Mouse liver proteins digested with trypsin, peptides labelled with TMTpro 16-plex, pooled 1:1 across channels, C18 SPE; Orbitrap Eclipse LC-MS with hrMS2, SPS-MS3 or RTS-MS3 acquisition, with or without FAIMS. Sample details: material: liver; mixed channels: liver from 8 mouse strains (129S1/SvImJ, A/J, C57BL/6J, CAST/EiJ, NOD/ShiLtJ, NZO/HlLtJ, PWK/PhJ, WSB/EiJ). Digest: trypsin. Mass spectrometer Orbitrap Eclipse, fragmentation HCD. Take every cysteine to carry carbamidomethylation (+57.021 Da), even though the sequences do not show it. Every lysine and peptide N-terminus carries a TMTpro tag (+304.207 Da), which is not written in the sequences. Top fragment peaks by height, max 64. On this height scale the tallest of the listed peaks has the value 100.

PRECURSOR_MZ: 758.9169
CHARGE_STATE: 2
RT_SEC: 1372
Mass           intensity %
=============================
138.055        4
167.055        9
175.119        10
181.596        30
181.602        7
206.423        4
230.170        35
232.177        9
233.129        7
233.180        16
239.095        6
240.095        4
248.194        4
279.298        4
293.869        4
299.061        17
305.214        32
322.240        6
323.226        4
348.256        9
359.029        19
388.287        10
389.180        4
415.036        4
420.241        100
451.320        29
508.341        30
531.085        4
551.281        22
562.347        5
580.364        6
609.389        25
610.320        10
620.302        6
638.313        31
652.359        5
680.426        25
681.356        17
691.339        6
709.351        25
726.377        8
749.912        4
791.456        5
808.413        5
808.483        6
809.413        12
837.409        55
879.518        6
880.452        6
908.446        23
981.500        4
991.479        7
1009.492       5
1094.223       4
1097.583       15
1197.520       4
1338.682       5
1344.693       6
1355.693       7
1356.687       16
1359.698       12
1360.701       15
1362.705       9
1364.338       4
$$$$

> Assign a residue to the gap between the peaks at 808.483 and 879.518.
Peak-to-peak difference 71.035; matches alanine (A), residue mass 71.037.

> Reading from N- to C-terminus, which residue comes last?
K, lysine.

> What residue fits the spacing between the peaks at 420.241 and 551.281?
The match is methionine (M): gap 131.040, residue mass 131.040.

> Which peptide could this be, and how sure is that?
DMSAQATGK
Match confidence: confident, 99%

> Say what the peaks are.
y1 at 451.32; y2 at 508.34; y3 at 609.39; y4 at 680.43; y5 at 808.48; y6 at 879.52; b1 at 420.24; b2 at 551.28; b3 at 638.31; b4 at 709.35; b5 at 837.41; b6 at 908.45; b7 at 1009.49; y5-NH3 at 791.46; b3-H2O at 620.30; b4-H2O at 691.34; b7-H2O at 991.48; a3 at 610.32; a4 at 681.36; a5 at 809.41; a6 at 880.45; a7 at 981.50; prec-H2O^2+ at 749.91; cleaved tag at 305.21

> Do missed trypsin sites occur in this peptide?
The peptide contains none.

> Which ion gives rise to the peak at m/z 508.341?
The peak at m/z 508.341 is the ion y2, which here means the last 2 residues (GK), charge 1+.

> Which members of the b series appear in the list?
b1, b2, b3, b4, b5, b6 and b7.